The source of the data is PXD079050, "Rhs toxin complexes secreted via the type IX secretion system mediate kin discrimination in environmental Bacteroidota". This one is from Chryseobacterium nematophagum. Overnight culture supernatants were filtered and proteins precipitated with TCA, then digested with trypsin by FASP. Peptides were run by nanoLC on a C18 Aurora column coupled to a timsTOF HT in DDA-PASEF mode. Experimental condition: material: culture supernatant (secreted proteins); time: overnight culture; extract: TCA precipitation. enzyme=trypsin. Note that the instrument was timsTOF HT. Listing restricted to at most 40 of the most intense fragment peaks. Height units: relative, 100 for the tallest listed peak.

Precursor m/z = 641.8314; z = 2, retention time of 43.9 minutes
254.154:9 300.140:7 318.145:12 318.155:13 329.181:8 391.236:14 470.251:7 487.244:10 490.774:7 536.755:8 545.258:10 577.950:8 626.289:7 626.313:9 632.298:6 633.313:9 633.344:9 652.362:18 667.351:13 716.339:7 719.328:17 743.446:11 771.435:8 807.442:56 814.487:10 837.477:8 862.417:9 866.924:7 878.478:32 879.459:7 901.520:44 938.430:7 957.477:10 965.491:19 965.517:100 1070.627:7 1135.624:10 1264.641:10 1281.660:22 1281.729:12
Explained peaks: 300.14 = b3-H2O+ | 318.15 = b3+ | 329.18 = int GISA | 391.24 = y3+ | 632.30 = b7+ | 633.31 = precursor-NH3++ | 743.45 = y7-CH4SO+ | 807.44 = y7+ | 878.48 = y8+ | 965.52 = y9+ | 1135.62 = y11+
Proposed peptide: M[Oxidation]GISAGVM[Oxidation]LPFK
Conf.: 99%
Theoretical neutral mass: 1281.6461 Da
Error: +1.7 ppm
Matched intensity: 44%
Bond coverage: 6 of 11
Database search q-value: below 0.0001
Protein's organism: Chryseobacterium nematophagum
Neutral mass: 1281.648 Da
Stretches of unproven order: G2-I3, G6-V7, M8-L9, P10-K12